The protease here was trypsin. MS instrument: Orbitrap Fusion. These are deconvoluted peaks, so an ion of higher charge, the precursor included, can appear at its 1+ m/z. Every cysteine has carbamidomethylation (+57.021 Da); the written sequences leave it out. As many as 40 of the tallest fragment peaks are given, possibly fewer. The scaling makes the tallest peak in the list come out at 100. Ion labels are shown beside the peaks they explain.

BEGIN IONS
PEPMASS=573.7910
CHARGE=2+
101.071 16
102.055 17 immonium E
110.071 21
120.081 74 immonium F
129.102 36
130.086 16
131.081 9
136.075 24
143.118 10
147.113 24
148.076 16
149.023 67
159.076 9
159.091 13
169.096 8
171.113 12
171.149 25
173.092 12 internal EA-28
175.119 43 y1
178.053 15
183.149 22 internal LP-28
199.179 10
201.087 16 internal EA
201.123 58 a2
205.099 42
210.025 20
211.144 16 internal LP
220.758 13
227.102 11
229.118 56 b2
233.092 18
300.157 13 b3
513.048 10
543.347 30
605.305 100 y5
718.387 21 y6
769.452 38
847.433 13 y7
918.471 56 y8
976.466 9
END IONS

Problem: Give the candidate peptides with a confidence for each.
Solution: VEAELPFADR (confidence 98%)

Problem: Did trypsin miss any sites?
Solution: No, none.

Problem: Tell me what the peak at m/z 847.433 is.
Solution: The annotation at m/z 847.433 is y7, which stands for the last 7 residues (ELPFADR), charge 1+.

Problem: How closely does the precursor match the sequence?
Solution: That is an error of -3.7 ppm, since the calculated m/z is 573.7931.